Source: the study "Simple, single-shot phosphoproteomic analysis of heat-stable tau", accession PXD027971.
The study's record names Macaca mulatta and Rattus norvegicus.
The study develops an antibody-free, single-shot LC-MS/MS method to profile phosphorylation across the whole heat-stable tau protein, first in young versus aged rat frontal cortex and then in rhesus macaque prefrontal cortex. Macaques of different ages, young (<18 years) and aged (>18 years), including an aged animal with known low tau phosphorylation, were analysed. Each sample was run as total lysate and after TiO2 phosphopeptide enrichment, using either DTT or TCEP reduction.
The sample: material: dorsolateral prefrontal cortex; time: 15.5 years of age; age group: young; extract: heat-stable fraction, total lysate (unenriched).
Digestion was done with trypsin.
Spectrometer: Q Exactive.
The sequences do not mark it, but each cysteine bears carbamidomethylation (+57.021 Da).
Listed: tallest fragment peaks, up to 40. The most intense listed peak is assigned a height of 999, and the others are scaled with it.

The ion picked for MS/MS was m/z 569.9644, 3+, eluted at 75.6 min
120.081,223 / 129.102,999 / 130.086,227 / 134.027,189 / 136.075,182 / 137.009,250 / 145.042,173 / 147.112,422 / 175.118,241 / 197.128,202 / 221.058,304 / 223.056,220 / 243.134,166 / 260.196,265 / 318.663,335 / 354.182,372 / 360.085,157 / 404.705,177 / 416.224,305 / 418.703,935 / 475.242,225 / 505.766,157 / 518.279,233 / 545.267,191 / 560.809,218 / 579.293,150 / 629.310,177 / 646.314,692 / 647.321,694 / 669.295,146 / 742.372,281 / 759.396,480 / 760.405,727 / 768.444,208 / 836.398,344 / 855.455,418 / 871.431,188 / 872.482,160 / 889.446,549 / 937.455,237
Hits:
1) ARVDHGAEIITQ[Deamidated]SPGR, 0.99
Mods: deamidation on Q12
Formula: C71H118N24O25
Monoisotopic mass: 1706.8700 Da
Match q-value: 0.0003
Precursor neutral mass: 1706.871 Da
Ion assignments:
120.081,223 (?) / 129.102,999 (?) / 130.086,227 (?) / 134.027,189 (?) / 136.075,182 (?) / 137.009,250 (?) / 145.042,173 (?) / 147.112,422 (?) / 175.118,241 (y_1) / 197.128,202 (?) / 221.058,304 (?) / 223.056,220 (?) / 243.134,166 (EI internal) / 260.196,265 (?) / 318.663,335 (b_6++) / 354.182,372 (b_7++) / 360.085,157 (?) / 404.705,177 (?) / 416.224,305 (y_4) / 418.703,935 (b_8++) / 475.242,225 (b_9++) / 505.766,157 (?) / 518.279,233 (?) / 545.267,191 (y_5) / 560.809,218 (?) / 579.293,150 (b_5) / 629.310,177 (?) / 646.314,692 (y_6) / 647.321,694 (?) / 669.295,146 (?) / 742.372,281 (y_7-NH3) / 759.396,480 (y_7) / 760.405,727 (?) / 768.444,208 (?) / 836.398,344 (b_8) / 855.455,418 (y_8-NH3) / 871.431,188 (?) / 872.482,160 (y_8) / 889.446,549 (?) / 937.455,237 (?)